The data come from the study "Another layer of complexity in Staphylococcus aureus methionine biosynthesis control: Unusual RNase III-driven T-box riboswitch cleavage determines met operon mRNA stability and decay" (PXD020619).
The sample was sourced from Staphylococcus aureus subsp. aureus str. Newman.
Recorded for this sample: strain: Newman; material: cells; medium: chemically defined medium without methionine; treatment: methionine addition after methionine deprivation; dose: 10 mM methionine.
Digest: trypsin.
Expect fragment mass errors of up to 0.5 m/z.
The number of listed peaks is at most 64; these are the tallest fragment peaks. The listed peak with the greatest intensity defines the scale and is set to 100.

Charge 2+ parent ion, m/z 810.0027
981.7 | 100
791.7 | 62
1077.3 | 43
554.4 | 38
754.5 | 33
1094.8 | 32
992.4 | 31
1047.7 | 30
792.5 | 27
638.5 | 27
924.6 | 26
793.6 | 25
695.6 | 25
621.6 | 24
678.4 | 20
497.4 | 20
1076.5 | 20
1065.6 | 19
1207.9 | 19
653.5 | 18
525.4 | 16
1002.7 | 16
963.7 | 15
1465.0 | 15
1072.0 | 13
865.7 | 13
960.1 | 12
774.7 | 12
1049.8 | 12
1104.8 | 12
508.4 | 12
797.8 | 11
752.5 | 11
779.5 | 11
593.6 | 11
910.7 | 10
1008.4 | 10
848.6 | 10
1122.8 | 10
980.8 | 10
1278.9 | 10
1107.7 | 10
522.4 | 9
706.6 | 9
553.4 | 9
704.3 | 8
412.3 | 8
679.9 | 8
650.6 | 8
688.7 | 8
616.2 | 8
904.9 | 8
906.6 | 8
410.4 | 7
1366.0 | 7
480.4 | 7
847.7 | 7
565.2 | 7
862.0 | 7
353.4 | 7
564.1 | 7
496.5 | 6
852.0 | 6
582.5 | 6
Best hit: LNIALLGLGTVGSGVVK[+8.0142]
P(correct): 0.98
Formula: C67[13C]6H131N17[15N]2O21; Intensity explained: 64%; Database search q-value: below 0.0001; Protein's organism: Staphylococcus aureus; Order not shown by the fragments: L1-I3, L8-G9
Interpreted peaks:
ion	m/z
y3+	353.4
y4+	410.4
y5+	497.4
y6+	554.4
y7+	653.5
y8+	754.5
y10+	924.6
y11+	981.7
y12+	1094.8
y13+	1207.9
y14+	1278.9
b4+	412.3
b5+	525.4
b6+	638.5
b7+	695.6
b9+	865.7
b11+	1065.6
b12+	1122.8
b15+	1366.0
b16+	1465.0
y5-NH3+	480.4
y10-H2O+	906.6
y11-H2O+	963.7
b5-NH3+	508.4
b6-NH3+	621.6
b7-NH3+	678.4
b8-NH3+	791.7
b9-H2O+	847.7
b9-NH3+	848.6
b11-H2O+	1047.7
b12-H2O+	1104.8
b8-NH3+ iso1	792.5